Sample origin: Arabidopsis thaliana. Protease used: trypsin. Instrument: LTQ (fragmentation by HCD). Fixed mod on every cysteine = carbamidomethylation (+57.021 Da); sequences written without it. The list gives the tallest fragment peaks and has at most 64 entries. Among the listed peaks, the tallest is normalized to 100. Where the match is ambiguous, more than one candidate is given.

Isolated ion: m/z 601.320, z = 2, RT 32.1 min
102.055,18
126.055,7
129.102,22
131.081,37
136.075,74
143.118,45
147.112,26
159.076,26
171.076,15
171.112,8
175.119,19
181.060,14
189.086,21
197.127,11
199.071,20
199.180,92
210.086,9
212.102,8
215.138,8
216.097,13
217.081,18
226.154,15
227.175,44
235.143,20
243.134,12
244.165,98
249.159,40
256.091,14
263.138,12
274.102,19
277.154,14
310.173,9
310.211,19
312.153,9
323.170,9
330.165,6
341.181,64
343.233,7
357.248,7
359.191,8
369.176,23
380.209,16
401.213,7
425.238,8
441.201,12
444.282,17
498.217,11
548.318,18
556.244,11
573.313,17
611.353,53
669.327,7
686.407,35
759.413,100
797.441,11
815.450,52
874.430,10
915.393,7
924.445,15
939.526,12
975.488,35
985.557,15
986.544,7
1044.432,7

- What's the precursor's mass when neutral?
  1200.625 Da, i.e. (m/z − 1.00728) × 2.

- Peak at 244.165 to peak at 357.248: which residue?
  The spacing comes out at 113.083. That corresponds to leucine or isoleucine (L/I), residue mass 113.084.

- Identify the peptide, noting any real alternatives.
  ESGIELESLPK (0.99)

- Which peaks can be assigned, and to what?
  102.055 → a1
129.102 → y1-H2O
147.112 → y1
189.086 → a2
199.071 → b2-H2O
217.081 → b2
226.154 → y2-H2O
244.165 → y2
256.091 → b3-H2O
274.102 → b3
312.153 → internal LES-H2O
330.165 → internal LES
357.248 → y3
369.176 → b4-H2O
444.282 → y4
498.217 → b5-H2O
686.407 → y6
797.441 → y7-H2O
815.450 → y7
985.557 → y9

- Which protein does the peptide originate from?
  Protein RETICULATA-RELATED 4, chloroplastic (RER4, Q94CJ5), residues 111 to 121; it is shared, with other genes numbering 1.

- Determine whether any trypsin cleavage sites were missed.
  The peptide contains none.